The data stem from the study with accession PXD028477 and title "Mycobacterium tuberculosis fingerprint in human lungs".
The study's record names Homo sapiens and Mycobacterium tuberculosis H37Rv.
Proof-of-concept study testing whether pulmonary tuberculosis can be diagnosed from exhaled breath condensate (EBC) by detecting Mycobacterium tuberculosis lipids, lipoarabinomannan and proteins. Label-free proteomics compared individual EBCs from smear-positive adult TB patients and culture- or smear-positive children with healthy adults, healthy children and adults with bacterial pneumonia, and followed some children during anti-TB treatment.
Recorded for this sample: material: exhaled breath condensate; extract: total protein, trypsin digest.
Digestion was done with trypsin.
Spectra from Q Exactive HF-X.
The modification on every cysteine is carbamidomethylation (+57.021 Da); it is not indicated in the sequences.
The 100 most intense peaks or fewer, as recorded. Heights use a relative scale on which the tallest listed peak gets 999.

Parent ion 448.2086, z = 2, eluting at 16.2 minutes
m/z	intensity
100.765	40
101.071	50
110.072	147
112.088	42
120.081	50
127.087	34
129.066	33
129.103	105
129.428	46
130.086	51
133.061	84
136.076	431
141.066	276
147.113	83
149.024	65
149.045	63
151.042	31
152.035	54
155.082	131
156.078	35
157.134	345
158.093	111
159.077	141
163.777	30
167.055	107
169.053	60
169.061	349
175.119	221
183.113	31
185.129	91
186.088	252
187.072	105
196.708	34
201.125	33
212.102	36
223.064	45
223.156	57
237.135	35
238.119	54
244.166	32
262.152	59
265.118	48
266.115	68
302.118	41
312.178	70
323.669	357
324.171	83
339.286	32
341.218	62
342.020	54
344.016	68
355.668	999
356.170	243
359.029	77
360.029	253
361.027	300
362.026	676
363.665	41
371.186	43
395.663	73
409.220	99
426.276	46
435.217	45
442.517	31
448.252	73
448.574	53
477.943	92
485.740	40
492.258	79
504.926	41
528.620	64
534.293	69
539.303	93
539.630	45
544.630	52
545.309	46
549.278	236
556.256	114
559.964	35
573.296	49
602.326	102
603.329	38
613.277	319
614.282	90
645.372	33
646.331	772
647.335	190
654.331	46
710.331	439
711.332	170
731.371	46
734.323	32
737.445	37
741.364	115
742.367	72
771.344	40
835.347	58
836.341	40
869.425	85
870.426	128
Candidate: ANPGM(ox)FSR
ID confidence: confident
Runners-up: -
Chemical formula: C37H58N12O12S
Calculated mass: 894.4018 Da
Precursor mass error: +1.0 ppm
Matched intensity: 45%
Backbone bonds with an ion: 6 of 7
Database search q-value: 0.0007
Source protein: Ribosome-recycling factor (frr, P9WGY1)
Protein's organism: Mycobacterium tuberculosis
Neutral mass: 894.403 Da
Order not shown by the fragments: A1-N2
Ion assignments:
112.088,imm(R-NH3)
120.081,imm(F)
158.093,a2
169.061,b2-NH3
175.119,y1
186.088,b2
262.152,y2
266.115,b3-NH3
302.118,PGM(ox) internal
323.669,y6-CH4SO++
324.171,y6-CH4SO++ iso1
355.668,y6++
356.170,y6++ iso1
409.220,y3
492.258,y4-CH4SO
549.278,y5-CH4SO
556.256,y4
613.277,y5
614.282,y5 iso1
646.331,y6-CH4SO
647.335,y6-CH4SO iso1
710.331,y6
711.332,y6 iso1
Probably co-isolated: ALDATGASDQVHR/3 at m/z 447.56, with b2 185.129, y2 312.178, y4 539.303, y5 654.331, y6 741.364, y8 869.425